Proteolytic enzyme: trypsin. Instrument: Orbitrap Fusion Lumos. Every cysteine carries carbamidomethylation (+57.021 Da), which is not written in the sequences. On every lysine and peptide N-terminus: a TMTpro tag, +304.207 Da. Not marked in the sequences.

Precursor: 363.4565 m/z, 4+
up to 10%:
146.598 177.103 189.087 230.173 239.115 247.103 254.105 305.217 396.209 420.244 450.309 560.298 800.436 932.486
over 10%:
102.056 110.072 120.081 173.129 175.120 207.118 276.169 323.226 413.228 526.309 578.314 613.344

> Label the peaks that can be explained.
  175.120 y1
  276.169 y2
  413.228 y3
  207.118 y3^2
  526.309 y4
  613.344 y5
  239.115 int(HT)
  102.056 Imm-E
  110.072 Imm-H
  120.081 Imm-F
  305.217 cleaved tag

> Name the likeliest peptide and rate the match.
LSEGFSIHTR
P(correct): 99%

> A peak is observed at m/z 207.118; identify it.
It is y3^2 at m/z 207.118: the last 3 residues (HTR), charge 2+.

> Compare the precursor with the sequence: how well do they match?
Since the calculated m/z is 363.4548, the error works out to +4.7 ppm.

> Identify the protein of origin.
Proteasome subunit beta type-1 (Psmb1, O09061), residues 56 to 65.

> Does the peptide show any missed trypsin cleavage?
There are none.